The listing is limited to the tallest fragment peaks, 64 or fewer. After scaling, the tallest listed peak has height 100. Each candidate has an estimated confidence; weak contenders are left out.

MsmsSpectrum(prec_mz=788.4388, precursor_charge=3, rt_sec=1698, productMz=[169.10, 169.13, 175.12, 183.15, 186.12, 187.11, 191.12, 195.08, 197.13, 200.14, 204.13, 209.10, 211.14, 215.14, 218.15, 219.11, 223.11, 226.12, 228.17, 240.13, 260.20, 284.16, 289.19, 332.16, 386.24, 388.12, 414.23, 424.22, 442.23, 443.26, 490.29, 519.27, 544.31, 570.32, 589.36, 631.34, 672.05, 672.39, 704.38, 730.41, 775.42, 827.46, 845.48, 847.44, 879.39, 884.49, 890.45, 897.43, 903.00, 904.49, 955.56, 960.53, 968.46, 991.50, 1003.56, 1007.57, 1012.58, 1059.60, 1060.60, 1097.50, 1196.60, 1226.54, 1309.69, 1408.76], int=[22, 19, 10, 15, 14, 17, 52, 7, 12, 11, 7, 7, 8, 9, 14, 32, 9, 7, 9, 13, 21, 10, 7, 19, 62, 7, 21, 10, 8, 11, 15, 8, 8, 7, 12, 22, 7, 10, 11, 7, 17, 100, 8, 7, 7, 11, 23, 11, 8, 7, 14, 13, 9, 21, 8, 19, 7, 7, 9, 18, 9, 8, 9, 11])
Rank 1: VSYPINH[Carbamidomethyl]ITNIVKPVSSAPAAK
Match probability: 70%
Could also be: anything else (prob. 30%)
Identified fragments:
827.46 → y9+
386.24 → y4+
631.34 → y7+
169.10 → b2-H2O+
414.23 → y9++
1007.57 → y19++
332.16 → b3-H2O+
187.11 → b2+
218.15 → y2+
955.56 → y10+
240.13 → APA internal
1408.76 → b12+
200.14 → y2-H2O+
672.39 → y19+++ isotope
284.16 → PVS internal
1309.69 → b11+
1196.60 → b10+
519.27 → PINH[Carbamidomethyl] internal
442.23 → PVSSA internal
544.31 → y6+
845.48 → y16++
730.41 → y8+
289.19 → y3+
672.05 → y19+++

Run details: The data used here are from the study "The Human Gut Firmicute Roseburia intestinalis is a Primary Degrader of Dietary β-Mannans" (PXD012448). Organism(s): Roseburia intestinalis L1-82. Recorded for this sample: strain: L1-82; genome: PRJNA30005; medium: YCFA with 0.5% glucose; time: mid-exponential phase. Enzymatic digestion was performed using trypsin. MS2 spectra: HCD, acquired on Q Exactive.